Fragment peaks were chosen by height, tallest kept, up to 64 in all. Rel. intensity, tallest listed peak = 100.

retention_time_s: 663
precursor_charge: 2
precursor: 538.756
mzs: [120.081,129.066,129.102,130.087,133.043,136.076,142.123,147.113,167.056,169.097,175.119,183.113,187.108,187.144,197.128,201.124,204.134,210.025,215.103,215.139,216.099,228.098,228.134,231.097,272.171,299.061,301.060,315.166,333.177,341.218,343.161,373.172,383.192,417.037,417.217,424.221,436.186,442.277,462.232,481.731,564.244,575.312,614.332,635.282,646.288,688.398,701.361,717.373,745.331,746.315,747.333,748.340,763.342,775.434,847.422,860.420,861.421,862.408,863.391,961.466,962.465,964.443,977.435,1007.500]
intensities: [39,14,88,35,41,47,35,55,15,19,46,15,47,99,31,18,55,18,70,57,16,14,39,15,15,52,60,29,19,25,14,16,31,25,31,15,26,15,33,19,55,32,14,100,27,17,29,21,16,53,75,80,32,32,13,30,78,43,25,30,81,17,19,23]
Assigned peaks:
ion	m/z
y1 +K	147.113
y2 +G	204.134
y3 +E	333.177
y4 +C	436.186
y6 +GA	564.244
y7 +A	635.282
y8 +Q	763.342
y9 +V	862.408
y10 +D	977.435
b2 +VD	215.103
y1-H2O	129.102
y1-NH3	130.087
y3-H2O	315.166
y8-H2O	745.331
y8-NH3	746.315
y8-H2O++	373.172
b4-H2O	424.221
a2	187.108
int(DVQ)	343.161
Matches: {"VDVQAGACEGK": "high, 99%"}
Chemical formula: C43H73N13O17S | Calculated mass: 1075.4968 Da | Explained intensity: 34% | Bonds covered: 9 of 10 | Neutral mass: 1075.497 Da

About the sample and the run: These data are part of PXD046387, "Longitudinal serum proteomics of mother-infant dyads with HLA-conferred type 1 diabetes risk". Material from Homo sapiens was analysed. The sample: material: serum; clinical group: HLA-conferred type 1 diabetes risk; time: time of delivery. Digestion: trypsin. Instrument: Q Exactive HF, HCD.